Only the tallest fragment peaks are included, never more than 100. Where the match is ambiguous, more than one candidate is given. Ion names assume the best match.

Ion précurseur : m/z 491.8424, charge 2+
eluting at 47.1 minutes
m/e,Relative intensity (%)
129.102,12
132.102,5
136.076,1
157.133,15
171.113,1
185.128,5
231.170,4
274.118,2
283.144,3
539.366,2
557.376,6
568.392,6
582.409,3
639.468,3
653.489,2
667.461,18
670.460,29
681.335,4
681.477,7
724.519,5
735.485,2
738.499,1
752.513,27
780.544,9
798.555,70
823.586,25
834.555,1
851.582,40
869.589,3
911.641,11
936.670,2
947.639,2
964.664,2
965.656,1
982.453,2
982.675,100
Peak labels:
y1+	132.102
a2+	157.133
VA internal	171.113
b2+	185.128
y2+	231.170
y5+	557.376
b5+	582.409
y6+	670.460
b6+	681.477
a7+	724.519
b7-NH3+	735.485
b7+	752.513
y7+	798.555
a8+	823.586
b8-NH3+	834.555
b8+	851.582
y8+	911.641
precursor+	982.675
Shortlist: {"ALKLRVAVL": "99%"}
Elemental formula: C46H87N13O10; Calculated monoisotopic mass: 981.6699 Da; Cleavages seen: 8 of 8; Organism: Homo sapiens; Neutral mass: 981.670 Da

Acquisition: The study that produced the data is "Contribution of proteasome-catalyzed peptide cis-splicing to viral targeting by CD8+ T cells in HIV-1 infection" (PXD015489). Sample organism: Homo sapiens. Sample details: strain: C8166; material: T cell line cells; treatment: uninfected; extract: HLA class I-bound peptides (W6/32 immunoprecipitation). These peptides were analyzed without prior protease digestion. The instrument used was Orbitrap Fusion Lumos.